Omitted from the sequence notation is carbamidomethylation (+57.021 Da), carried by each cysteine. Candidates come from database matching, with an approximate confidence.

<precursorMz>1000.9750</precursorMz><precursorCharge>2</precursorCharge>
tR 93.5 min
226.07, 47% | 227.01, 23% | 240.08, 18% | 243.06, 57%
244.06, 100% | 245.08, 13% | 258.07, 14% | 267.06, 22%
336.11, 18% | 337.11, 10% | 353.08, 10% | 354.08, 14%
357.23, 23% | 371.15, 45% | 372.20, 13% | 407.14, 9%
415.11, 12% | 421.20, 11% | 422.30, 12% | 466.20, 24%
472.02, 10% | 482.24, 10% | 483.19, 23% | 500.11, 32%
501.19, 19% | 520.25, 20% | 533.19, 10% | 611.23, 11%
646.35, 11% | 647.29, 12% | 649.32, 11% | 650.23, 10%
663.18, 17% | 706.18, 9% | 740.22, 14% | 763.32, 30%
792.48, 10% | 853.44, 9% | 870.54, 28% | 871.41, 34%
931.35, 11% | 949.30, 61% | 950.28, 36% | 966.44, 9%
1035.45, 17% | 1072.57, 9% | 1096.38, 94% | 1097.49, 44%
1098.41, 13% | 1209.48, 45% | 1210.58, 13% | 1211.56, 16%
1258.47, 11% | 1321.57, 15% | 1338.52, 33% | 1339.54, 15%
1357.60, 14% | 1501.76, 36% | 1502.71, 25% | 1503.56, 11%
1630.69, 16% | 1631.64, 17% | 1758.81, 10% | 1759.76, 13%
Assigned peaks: 244.06 is y_2 +PK | 357.23 is y_3 +L | 520.25 is y_4 +Y | 649.32 is y_5 +E | 763.32 is y_6 +N | 949.30 is y_7 +W | 1096.38 is y_8 +F | 1209.48 is y_9 +L | 1338.52 is y_10 +E | 1501.76 is y_11 +Y | 1630.69 is y_12 +E | 1758.81 is y_13 +Q | 243.06 is b_2 +NQ | 371.15 is b_3 +Q | 500.11 is b_4 +E | 663.18 is b_5 +Y | 792.48 is b_6 +E | 931.35 is y_7-H2O | 1321.57 is y_10-NH3 | 353.08 is b_3-H2O | 354.08 is b_3-NH3 | 482.24 is b_4-H2O | 483.19 is b_4-NH3 | 646.35 is b_5-NH3 | 1035.45 is b_8-NH3 | 472.02 is a_4 | 226.07 is y_2-H2O or b_2-NH3 | 372.20 is b_3 M+1 | 950.28 is y_7 M+1 | 1097.49 is y_8 M+1 | 1210.58 is y_9 M+1 | 1339.54 is y_10 M+1 | 1502.71 is y_11 M+1 | 1631.64 is y_12 M+1 | 1759.76 is y_13 M+1
Rank 1: NQQEYELFWNEYLPK
How sure: very strong
Competing matches: -
Modified residues: none | Backbone bonds with an ion: 12 of 14 | Protein match: Uncharacterized protein (HMPREF0389_00374, D6GS18) | Organism: Filifactor alocis | Observed mass: 1999.935 Da | Residues whose order the peaks leave open: N1-Q2, P14-K15

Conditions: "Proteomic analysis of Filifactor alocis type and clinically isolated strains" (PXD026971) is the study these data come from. Species sampled: Filifactor alocis. Conditions of this sample: material: cells; medium: fastidious anaerobe agar; time: 3 days; extract: tryptic digest (PreOmics iST). Proteolysis: trypsin. The spectra come from Orbitrap Fusion, and fragmentation was by HCD. Fragment masses are of low resolution, good to about 0.5 m/z.